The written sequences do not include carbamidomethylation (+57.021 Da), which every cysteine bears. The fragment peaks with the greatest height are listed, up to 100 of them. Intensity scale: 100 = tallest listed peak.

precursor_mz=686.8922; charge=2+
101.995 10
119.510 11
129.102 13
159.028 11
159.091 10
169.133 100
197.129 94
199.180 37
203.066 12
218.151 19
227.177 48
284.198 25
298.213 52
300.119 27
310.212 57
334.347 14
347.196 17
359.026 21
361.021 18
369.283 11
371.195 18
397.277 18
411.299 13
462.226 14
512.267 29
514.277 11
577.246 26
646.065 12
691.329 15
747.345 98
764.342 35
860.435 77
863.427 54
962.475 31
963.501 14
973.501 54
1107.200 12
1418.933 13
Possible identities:
#1 LLALVVSTGGDATR: 0.90
Modifications: none | Theoretical neutral mass: 1371.7722 Da | Precursor error: -1.7 ppm | Intensity explained: 27% | Cleavages seen: 6 of 13 | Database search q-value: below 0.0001 | Order taken from the database: S7-G10, D11-R14
Fragment ions: y4 = 462.226; y8 = 764.342; y9 = 863.427; y10 = 962.475; b2 = 227.177; b3 = 298.213; b4 = 411.299; a2 = 199.180; internal ALV = 284.198

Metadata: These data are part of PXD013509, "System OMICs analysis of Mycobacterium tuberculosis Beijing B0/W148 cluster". The analysed material came from Mycobacterium tuberculosis. Recorded for this sample: material: cells; medium: Middlebrook 7H9 with OADC; extract: whole-cell lysate, in-gel trypsin digest. Proteolysis: trypsin. The instrument used was Q Exactive.